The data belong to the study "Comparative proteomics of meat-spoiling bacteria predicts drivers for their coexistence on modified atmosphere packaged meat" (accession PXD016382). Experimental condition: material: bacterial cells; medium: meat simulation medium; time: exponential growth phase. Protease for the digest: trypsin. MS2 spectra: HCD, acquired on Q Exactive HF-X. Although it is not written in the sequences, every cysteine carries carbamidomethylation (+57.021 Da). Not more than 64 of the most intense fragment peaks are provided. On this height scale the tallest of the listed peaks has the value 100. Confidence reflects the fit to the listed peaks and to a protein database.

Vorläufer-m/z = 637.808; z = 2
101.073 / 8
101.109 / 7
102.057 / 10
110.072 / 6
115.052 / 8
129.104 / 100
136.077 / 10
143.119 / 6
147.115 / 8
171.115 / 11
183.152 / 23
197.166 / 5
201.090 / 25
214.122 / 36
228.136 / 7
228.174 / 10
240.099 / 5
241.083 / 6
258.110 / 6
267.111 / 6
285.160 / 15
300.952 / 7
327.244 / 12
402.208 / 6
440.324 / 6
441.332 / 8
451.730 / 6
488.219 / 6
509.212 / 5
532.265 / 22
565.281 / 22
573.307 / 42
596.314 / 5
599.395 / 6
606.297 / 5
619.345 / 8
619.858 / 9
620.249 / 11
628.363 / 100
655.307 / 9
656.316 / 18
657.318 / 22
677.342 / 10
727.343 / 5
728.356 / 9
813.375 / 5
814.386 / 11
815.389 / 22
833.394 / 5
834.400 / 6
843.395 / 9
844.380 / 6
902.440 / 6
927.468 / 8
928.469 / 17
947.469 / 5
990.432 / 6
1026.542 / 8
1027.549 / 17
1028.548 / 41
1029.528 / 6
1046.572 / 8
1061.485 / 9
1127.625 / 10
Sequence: [+43.0058]-AVAEQKEQEEA - possible
Measured neutral mass: 1273.601 Da
Labelled peaks: 214.122 (b(2)+); 201.090 (y(2)-H2O+); 285.160 (b(3)+); 102.057 (immonium E); 843.395 (y(7)-H2O+); 1061.485 (y(9)+); 101.073 (immonium Q); 115.052 (b(1)+); 927.468 (b(8)+); 101.109 (immonium K); 844.380 (y(7)-NH3+)